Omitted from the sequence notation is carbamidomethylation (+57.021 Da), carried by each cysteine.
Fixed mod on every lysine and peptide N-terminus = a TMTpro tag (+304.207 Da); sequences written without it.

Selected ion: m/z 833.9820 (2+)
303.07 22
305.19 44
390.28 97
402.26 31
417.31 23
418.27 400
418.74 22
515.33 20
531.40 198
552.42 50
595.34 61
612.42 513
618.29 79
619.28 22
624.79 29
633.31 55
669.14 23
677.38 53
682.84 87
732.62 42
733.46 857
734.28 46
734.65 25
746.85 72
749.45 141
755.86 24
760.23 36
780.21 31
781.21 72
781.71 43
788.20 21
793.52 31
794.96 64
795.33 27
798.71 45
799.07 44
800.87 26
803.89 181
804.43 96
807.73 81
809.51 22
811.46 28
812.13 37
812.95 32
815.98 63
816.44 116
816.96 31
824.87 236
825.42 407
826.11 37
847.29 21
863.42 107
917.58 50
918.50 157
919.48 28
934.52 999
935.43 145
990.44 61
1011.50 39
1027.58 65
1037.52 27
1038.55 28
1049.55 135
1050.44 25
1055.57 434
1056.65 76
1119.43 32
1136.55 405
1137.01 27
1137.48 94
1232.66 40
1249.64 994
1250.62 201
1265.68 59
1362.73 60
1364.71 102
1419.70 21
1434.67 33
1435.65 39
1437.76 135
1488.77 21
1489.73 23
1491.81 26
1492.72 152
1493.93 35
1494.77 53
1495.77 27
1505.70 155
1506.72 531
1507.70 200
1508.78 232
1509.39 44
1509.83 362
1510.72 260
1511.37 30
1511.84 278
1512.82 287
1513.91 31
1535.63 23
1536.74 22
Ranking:
- ILSDANHPLVQR, probability 99%
Chemical formula: C67[13C]7H124N20[15N]2O21
Mass error: +0.5 ppm
Backbone bonds with an ion: 11 of 11
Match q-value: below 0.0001
Source protein: Succinate--CoA ligase [ADP-forming] subunit beta (sucC, A0A291QEH8)
Residues: 363-374
Protein's organism: Streptomyces formicae
Observed mass: 1665.949 Da
Assignments: 303.07 [y2]; 390.28 [a1]; 402.26 [y3]; 418.27 [b1]; 515.33 [y4]; 531.40 [b2]; 595.34 [y5-NH3]; 612.42 [y5]; 682.84 [b10²⁺]; 733.46 [b4]; 734.28 [b4+i]; 749.45 [y6]; 804.43 [b5]; 824.87 [p-H2O²⁺]; 863.42 [y7]; 917.58 [y8-NH3]; 918.50 [b6]; 919.48 [b6+i]; 934.52 [y8]; 935.43 [y8+i]; 1027.58 [a7]; 1037.52 [b7-H2O]; 1038.55 [b7-NH3]; 1049.55 [y9]; 1050.44 [y9+i]; 1055.57 [b7]; 1056.65 [b7+i]; 1136.55 [y10]; 1232.66 [y11-NH3]; 1249.64 [y11]; 1250.62 [y11+i]; 1265.68 [b9]; 1364.71 [b10]; 1492.72 [b11]

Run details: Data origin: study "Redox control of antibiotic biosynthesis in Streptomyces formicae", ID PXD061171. Sample: Streptomyces formicae. Conditions of this sample: material: whole-cell biomass; medium: SFM agar; time: 5 days growth. The protein sample was treated with trypsin for digestion. Instrument: Orbitrap Eclipse, CID. Fragments were measured at unit resolution, so match them within 0.5 m/z.